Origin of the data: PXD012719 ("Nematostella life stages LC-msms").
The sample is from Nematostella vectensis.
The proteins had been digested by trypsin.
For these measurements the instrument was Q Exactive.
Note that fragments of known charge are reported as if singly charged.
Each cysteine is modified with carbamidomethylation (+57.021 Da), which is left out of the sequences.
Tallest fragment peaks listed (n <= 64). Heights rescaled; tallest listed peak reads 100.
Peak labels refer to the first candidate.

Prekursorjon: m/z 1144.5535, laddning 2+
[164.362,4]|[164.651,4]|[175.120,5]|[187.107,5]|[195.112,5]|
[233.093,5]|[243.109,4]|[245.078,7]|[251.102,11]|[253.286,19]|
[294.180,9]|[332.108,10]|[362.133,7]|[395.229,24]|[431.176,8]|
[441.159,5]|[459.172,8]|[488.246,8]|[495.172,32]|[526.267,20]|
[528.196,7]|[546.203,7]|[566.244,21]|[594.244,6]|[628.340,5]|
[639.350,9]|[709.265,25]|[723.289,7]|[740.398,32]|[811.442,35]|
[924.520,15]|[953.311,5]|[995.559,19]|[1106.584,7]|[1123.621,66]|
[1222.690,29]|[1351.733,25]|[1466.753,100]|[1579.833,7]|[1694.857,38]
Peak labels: 294.180 -> y2 | 395.229 -> y3 | 526.267 -> y4 | 639.350 -> y5 | 740.398 -> y6 | 811.442 -> y7 | 924.520 -> y8 | 995.559 -> y9 | 1123.621 -> y10 | 1222.690 -> y11 | 1351.733 -> y12 | 1466.753 -> y13 | 1579.833 -> y14 | 1694.857 -> y15 | 251.102 -> b2 | 495.172 -> b4 | 594.244 -> b5 | 709.265 -> b6 | 1106.584 -> y10-NH3 | 233.093 -> b2-H2O | 362.133 -> b3-H2O | 566.244 -> a5 | 245.078 -> internal-ED | 332.108 -> internal-SED | 431.176 -> internal-SEDV | 459.172 -> internal-EDVD
Sequence: YSEDVDIDEVQALATLMTFK, secure, 99%
Molecular formula: C101H158N22O36S
Monoisotopic mass: 2287.0930 Da
Error: -0.2 ppm
Bond coverage: 16 of 19
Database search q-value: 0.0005
From protein: Glutamate dehydrogenase (NEMVEDRAFT_v1g243194, A7S6F3)
Location: 135-154
Stretches of unproven order: Y1-S2, E3-D4, F19-K20